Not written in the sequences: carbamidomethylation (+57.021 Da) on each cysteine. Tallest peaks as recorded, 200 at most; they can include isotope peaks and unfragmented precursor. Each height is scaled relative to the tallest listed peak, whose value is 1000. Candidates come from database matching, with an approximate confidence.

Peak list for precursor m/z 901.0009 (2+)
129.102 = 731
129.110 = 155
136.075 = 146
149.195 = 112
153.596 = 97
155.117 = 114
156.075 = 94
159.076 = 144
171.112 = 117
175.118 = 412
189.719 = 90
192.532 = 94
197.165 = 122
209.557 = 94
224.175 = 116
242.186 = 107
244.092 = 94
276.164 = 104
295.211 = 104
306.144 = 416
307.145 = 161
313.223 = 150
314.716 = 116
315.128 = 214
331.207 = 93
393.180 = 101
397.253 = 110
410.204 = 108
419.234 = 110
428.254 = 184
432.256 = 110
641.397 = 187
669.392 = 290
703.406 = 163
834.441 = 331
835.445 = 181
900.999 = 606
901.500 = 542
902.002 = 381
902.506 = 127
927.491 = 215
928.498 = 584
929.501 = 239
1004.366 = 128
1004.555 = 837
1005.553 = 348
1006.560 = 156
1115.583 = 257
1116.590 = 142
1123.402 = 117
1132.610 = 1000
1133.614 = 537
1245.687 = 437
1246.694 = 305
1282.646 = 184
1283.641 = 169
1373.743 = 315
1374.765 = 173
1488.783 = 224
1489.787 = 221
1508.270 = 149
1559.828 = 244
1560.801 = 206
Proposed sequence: KLADQIQGIMTGITGVR
Chance of being right: 0.99
PTMs: none
Elemental formula: C77H137N23O24S
Monoisotopic mass: 1799.9928 Da
Share of listed intensity explained: 65%
Cleavages seen: 11 of 16
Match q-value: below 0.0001
Neutral mass: 1799.987 Da
Fragment ions:
  159.08 internal TG
  171.11 internal GI
  175.12 y1
  224.18 b2-H2O
  242.19 b2
  244.09 internal DQ
  295.21 b3-H2O
  313.22 b3
  315.13 internal ADQ
  331.21 y3
  428.25 b4
  432.26 y4
  641.40 a6
  669.39 b6
  703.41 y7
  834.44 y8
  835.45 y8 13C
  901.00 p 2+
  901.50 p 2+ 13C
  902.00 p 2+ 13C2
  902.51 p 2+ 13C3
  1004.56 y10
  1005.55 y10 13C
  1006.56 y10 13C2
  1115.58 y11-NH3
  1116.59 y11-NH3 13C
  1132.61 y11
  1133.61 y11 13C
  1245.69 y12
  1246.69 y12 13C
  1373.74 y13
  1488.78 y14
  1489.79 y14 13C
  1559.83 y15

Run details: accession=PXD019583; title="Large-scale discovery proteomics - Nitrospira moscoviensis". Sample from Nitrospira moscoviensis. Sample conditions: run type: fraction series; strain: M-1; genome: NZ_CP011801.1; material: cells; medium: NOB mineral salts medium with nitrite; setting: membrane bioreactor, steady state; extract: soluble protein fraction, high pH reversed-phase fractionated; fraction: high pH fraction 8. The digestion used trypsin. Run on Q Exactive.